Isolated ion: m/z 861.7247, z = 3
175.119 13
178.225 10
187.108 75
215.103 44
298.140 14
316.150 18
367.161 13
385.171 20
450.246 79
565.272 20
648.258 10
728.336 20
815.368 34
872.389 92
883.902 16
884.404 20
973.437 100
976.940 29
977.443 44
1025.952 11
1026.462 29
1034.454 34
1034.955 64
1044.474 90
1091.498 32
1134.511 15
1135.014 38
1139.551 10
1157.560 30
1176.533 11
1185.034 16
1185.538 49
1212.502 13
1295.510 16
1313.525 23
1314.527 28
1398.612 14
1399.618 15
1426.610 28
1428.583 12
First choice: DVTSLDWNSDGTLLATGSYDGFAR and a sodium ion in place of a proton (+21.982 Da), position not fixed by the fragments (confidence 0.90)
Protein: F-box-like/WD repeat-containing protein TBL1X (Tbl1x, Q9QXE7)
Position in protein: 240-263
Taxon: Mus musculus
Interpreted peaks: 973.44 y9 | 872.39 y8 | 1044.47 y10 | 450.25 y4 | 187.11 a2 | 1034.96 y19++ isotope | 215.10 b2 | 977.44 y18++ isotope | 1135.01 y21++ isotope | 815.37 y7 | 1034.45 y19++ | 1157.56 y11 | 976.94 y18++ | 1026.46 y10-H2O | 1426.61 b13 | 1314.53 b12 isotope | 1313.53 b12 | 728.34 y6 | 884.40 y17++ isotope | 565.27 y5 | 385.17 b4-H2O | 316.15 b3 | 1185.03 y22++ | 1295.51 b12-H2O | 883.90 y17++ | 1134.51 y21++ | 1399.62 a13 isotope | 298.14 b3-H2O | 1398.61 a13 | 175.12 y1 | 1176.53 y22-NH3++ | 1139.55 y11-H2O

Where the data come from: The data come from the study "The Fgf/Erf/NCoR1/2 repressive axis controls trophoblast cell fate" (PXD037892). Organism: Mus musculus. Recorded for this sample: strain: TSGFP trophoblast stem cell line; material: trophoblast stem cells; genotype: Tbl1x-3xFlag overexpression; treatment: PD0325901; dose: 3 µM; extract: anti-FLAG co-immunoprecipitation of nuclear extract, on-bead digest; method: Orbitrap Fusion Lumos. The protease here was trypsin. Which fragmentation method? HCD.